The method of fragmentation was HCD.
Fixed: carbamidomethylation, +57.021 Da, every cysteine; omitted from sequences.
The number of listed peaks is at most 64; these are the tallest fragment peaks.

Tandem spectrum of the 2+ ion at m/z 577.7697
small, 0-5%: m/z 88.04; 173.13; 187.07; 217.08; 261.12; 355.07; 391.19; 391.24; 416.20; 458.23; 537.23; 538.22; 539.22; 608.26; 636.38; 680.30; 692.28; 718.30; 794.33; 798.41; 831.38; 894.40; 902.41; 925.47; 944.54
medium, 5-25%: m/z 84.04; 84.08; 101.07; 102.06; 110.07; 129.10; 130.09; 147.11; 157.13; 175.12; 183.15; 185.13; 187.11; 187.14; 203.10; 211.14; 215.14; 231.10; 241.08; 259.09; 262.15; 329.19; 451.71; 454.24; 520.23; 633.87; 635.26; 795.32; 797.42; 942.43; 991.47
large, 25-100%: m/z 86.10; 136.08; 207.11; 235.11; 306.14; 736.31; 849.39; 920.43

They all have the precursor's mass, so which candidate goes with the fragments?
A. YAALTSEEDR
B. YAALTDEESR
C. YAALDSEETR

B fits best. Matched fragment ions of the b and y series: 8 for A, 11 for B and 7 for C.

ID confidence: 99%
What each peak is: 175.12 -> y_1+, 262.15 -> y_2+, 391.19 -> y_3+, 520.23 -> y_4+, 635.26 -> y_5+, 736.31 -> y_6+, 849.39 -> y_7+, 920.43 -> y_8+, 991.47 -> y_9+, 235.11 -> b_2+, 306.14 -> b_3+, 718.30 -> y_6-H2O+, 831.38 -> y_7-H2O+, 416.20 -> y_7-H2O++, 902.41 -> y_8-H2O+, 451.71 -> y_8-H2O++, 207.11 -> a_2+, 157.13 -> internal-AL-CO, 185.13 -> internal-AL, 187.14 -> internal-LT-CO, 215.14 -> internal-LT, 217.08 -> internal-TD, 231.10 -> internal-EE-CO, 241.08 -> internal-EE-H2O, 259.09 -> internal-EE, 84.04 -> imm(E-H2O), 86.10 -> imm(L/I), 88.04 -> imm(D), 102.06 -> imm(E), 136.08 -> imm(Y)